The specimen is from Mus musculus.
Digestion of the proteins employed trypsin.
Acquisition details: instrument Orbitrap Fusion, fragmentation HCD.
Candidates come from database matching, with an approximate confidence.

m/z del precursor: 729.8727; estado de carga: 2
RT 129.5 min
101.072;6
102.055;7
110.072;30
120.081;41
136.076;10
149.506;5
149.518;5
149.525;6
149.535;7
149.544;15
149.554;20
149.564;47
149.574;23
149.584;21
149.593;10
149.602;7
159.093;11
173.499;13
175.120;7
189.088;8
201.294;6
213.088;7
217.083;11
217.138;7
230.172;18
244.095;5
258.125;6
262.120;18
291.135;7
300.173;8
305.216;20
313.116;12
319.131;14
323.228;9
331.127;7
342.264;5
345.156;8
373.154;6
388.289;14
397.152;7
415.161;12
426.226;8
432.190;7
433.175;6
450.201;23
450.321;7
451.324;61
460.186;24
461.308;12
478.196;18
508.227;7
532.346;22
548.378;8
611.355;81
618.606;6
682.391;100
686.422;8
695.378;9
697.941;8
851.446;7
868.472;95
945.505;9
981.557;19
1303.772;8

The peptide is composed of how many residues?
10 residues.

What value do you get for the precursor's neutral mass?
1457.731 Da; that is (m/z − 1.00728) times 2.

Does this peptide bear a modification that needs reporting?
Yes, specifically carbamidomethylation on C9 and a TMTpro tag on K10.

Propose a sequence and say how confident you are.
SEGGFIWAC[+57.0215]K[+304.2071] (prob. 99%)

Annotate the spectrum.
- immonium E, 102.055
- immonium F, 120.081
- immonium W, 159.093
- a2, 189.088
- b2, 217.083
- internal-EGG, 244.095
- internal-WA, 258.125
- internal-GGF, 262.120
- internal-IW, 300.173
- tag ion, 305.216
- b4-H2O, 313.116
- b4, 331.127
- a5, 450.201
- y1, 451.324
- b5-H2O, 460.186
- b5, 478.196
- y2, 611.355
- y3, 682.391
- y4-NH3, 851.446
- y4, 868.472
- y5, 981.557

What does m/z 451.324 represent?
m/z 451.324 corresponds to y1, i.e. the last residue (K), charge 1+.

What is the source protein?
Isocitrate dehydrogenase [NADP] cytoplasmic (Idh1, O88844), residues 261 to 270.